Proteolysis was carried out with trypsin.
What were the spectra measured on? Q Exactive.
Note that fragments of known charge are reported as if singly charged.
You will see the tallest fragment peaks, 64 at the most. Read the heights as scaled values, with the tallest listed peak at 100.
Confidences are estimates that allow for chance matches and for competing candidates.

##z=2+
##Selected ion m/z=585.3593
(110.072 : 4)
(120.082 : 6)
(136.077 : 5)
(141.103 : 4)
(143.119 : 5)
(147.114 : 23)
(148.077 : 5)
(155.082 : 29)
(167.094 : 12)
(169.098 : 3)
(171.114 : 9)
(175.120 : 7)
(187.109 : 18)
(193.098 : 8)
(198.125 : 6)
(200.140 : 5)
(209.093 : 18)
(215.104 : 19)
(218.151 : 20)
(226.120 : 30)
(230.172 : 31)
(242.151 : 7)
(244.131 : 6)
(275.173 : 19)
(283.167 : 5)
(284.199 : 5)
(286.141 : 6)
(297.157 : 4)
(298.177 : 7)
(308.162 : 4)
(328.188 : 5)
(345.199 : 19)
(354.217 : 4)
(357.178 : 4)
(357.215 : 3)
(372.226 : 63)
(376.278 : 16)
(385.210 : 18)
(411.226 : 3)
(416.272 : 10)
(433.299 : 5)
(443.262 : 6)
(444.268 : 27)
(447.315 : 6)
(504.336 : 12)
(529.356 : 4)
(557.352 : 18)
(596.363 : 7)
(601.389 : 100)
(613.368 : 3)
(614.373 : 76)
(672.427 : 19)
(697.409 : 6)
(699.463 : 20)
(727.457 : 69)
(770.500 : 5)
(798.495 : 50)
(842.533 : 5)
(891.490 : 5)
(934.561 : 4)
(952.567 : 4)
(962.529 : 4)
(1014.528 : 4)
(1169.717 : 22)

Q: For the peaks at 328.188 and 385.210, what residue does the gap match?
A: Gap: 57.022 | Match: glycine (G) | Residue mass: 57.021

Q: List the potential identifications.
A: DVIGLAPGAK[+229.1629] (99%)

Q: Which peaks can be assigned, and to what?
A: a2 187.109; b2 215.104; internal APG 226.120; whole tag 230.172; internal GLA 242.151; internal IGL 284.199; internal APGA 297.157; b3 328.188; a4 357.215; y1 376.278; b4 385.210; y2 447.315; y3 504.336; y4 601.389; y5 672.427; y7 842.533; prec 1169.717

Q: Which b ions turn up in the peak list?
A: b2, b3 and b4.

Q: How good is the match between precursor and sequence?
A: +1.9 ppm, based on a calculated m/z of 585.3582.

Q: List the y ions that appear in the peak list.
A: y1, y2, y3, y4, y5 and y7.